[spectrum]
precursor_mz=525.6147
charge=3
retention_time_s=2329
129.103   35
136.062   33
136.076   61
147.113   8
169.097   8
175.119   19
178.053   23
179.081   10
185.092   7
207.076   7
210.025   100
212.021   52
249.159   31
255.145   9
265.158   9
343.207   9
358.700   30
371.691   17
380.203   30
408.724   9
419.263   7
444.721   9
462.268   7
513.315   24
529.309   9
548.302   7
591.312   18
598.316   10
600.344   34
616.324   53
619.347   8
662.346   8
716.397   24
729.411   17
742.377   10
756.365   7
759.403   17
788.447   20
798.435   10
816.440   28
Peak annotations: y1-18 129.103 | b2-17(2+) 136.062 | y1 147.113 | y7-17(2+) 371.691 | y7(2+) 380.203 | b7(2+) 408.724 | y4 462.268 | y5 591.312 | b5-18 598.316 | b5 616.324 | y6 662.346 | b6 729.411 | y7-17 742.377 | y7 759.403 | a7 788.447 | b7-18 798.435 | b7 816.440
Best match: MRLNTLSPAEGSK(carb)K (90%)
Chemical formula: C65H115N21O22S; Calculated monoisotopic mass: 1573.8246 Da; Error: -1.5 ppm; Bonds covered: 7 of 13; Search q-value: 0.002

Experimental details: Protein cleavage by trypsin. These spectra were measured on Q Exactive Plus.